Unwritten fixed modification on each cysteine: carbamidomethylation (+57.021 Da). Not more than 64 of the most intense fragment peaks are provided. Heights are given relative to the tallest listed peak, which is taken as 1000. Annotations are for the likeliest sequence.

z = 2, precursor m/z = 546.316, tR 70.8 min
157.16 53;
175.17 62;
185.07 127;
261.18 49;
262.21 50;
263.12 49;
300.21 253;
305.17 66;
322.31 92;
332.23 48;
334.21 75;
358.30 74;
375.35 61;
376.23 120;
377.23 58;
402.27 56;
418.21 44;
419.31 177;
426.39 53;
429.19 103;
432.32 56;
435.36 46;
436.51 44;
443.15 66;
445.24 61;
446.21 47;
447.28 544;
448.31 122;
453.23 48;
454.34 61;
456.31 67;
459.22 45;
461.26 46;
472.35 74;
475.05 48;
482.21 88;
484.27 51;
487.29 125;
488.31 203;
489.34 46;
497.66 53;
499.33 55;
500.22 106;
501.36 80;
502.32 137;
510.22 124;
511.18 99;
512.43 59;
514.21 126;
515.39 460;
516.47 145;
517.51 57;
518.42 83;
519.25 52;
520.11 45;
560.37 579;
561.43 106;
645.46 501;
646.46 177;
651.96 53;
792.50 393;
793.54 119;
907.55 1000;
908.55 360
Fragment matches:
ion	m/z
y1 +R	175.17
y2 +F	322.31
y3 +L	435.36
y5 +LP	645.46
y6 +F	792.50
y7 +D	907.55
y7^2+	454.34
b2 +AI	185.07
b3 +D	300.21
b4 +F	447.28
b5 +L	560.37
y2-NH3	305.17
y3-NH3	418.21
y4-NH3	515.39
b4-H2O	429.19
a4	419.31
b4 isotope	448.31
y4-NH3 isotope	516.47
b5 isotope	561.43
y5 isotope	646.46
y6 isotope	793.54
y7 isotope	908.55
Possible peptides:
1) AIDFLPLFR, probability 99%
Calculated monoisotopic mass: 1090.6175 Da | Matched intensity: 65% | Bonds covered: 7 of 8 | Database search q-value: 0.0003 | Measured neutral mass: 1090.617 Da

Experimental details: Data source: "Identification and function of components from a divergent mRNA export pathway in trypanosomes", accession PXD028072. Derived from Trypanosoma cruzi Dm28c. Sample details: strain: Dm28c; genotype: wild type. Proteolysis was carried out with trypsin. The instrument was LTQ Orbitrap XL ETD. Fragments were measured at unit resolution, so match them within 0.5 m/z.